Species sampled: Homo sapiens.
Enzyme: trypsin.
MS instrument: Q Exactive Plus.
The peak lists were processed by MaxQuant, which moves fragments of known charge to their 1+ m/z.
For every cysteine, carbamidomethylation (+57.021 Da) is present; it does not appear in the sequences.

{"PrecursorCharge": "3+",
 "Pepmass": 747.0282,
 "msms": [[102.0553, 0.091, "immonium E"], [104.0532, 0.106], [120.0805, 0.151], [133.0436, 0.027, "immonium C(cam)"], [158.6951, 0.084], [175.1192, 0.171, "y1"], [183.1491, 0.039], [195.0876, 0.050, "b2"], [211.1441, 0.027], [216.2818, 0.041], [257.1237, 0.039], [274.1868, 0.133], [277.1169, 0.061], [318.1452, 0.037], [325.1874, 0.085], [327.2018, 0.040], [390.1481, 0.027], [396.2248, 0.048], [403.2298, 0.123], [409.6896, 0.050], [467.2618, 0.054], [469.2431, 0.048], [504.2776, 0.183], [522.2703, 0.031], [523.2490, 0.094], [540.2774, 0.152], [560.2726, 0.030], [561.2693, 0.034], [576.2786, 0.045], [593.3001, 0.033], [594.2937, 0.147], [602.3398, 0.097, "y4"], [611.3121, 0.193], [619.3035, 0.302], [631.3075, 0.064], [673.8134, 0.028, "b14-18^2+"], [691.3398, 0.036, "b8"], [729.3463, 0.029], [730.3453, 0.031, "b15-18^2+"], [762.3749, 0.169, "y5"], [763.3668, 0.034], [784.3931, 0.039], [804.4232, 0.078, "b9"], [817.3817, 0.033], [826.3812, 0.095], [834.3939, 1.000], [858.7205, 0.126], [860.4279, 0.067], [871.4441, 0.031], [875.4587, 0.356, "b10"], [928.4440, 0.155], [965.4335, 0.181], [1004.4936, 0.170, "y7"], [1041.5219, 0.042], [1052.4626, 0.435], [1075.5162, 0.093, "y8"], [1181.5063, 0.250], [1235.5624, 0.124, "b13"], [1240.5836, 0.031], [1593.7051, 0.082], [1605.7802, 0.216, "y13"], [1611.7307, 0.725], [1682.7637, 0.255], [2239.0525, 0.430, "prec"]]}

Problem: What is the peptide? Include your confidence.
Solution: GHPLGATGLAQ(deam)CAELCWQLR (95%)

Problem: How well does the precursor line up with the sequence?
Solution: Using the theoretical m/z of 747.0297, one obtains an error of -2.1 ppm.